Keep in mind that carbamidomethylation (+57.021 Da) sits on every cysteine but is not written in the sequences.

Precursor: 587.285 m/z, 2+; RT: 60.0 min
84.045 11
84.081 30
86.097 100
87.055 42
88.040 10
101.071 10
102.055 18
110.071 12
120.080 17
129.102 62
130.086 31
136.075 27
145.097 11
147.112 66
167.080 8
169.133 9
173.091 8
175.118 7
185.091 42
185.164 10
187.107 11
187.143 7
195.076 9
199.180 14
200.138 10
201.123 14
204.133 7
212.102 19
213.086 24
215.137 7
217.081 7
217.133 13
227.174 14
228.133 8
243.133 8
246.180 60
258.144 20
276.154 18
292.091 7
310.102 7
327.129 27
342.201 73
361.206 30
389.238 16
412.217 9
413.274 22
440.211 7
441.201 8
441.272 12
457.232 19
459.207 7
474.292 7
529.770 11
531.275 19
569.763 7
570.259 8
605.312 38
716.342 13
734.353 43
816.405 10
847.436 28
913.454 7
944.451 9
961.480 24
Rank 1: DPNLESELEK (0.99)
Elemental formula: C49H80N12O21 | Calculated mass: 1172.5561 Da | Residues whose order the peaks leave open: S6-E7
Annotation: y(1) (147.112), y(2) (276.154), y(3) (389.238), y(5) (605.312), y(6) (734.353), y(7) (847.436), y(8) (961.480), y(9)^2 (529.770), b(2) (213.086), b(3) (327.129), b(4) (440.211), y(1)-18 (129.102), y(1)-17 (130.086), y(2)-18 (258.144), y(6)-18 (716.342), y(8)-17 (944.451), b(2)-18 (195.076), b(3)-17 (310.102), a(1) (88.040), a(2) (185.091), a(4) (412.217), NL-28 internal (200.138), PN internal (212.102), LE-28 internal (215.137), ES internal (217.081), NL internal (228.133), LE internal (243.133), LESE internal (459.207), imm E-18 (84.045), imm K-17 (84.081), imm L/I (86.097), imm N (87.055), imm E (102.055)

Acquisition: Recorded for this sample: organism: Homo sapiens; material: dental calculus (archaeological). The digestion used trypsin. The fragmentation method was HCD, and the measurements were made on Q Exactive Plus.